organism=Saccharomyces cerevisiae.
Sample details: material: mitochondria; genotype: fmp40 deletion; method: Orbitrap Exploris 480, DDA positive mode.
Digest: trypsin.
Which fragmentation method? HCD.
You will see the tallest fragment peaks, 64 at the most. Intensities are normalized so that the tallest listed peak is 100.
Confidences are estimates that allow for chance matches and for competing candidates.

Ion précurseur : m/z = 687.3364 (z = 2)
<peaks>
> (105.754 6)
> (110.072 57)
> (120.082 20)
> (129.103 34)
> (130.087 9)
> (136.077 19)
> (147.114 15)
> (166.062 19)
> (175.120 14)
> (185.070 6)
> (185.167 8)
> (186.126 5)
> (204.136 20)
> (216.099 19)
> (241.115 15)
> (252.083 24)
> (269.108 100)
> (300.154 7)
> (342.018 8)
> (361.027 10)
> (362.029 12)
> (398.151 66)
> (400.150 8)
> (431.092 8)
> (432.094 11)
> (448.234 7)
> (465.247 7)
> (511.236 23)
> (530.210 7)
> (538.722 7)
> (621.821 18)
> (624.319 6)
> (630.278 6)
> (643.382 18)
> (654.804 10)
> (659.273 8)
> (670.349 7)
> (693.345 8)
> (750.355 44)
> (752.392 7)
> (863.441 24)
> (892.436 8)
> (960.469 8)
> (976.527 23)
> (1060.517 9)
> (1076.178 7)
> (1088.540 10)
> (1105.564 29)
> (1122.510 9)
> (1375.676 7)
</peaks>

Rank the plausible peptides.
MHELIGNNNFGK (very strong)

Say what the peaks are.
- 110.072: imm. H
- 120.082: imm. F
- 129.103: y1-H2O
- 130.087: y1-NH3
- 147.114: y1
- 186.126: y2-H2O
- 204.136: y2
- 241.115: a2
- 269.108: b2
- 398.151: b3
- 465.247: y4
- 511.236: b4
- 621.821: y11++
- 624.319: b5
- 750.355: y7
- 863.441: y8
- 976.527: y9
- 1088.540: y10-NH3
- 1105.564: y10

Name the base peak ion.
mz=269.108; ion=b2; description=the first 2 residues (MH), charge 1+

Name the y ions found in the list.
y1, y2, y4, y7, y8, y9, y10 and y11.

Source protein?
Large ribosomal subunit protein mL49 (IMG2, P25642), residues 52 to 63.

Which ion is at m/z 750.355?
You are looking at y7 at m/z 750.355, which corresponds to the last 7 residues (GNNNFGK), charge 1+.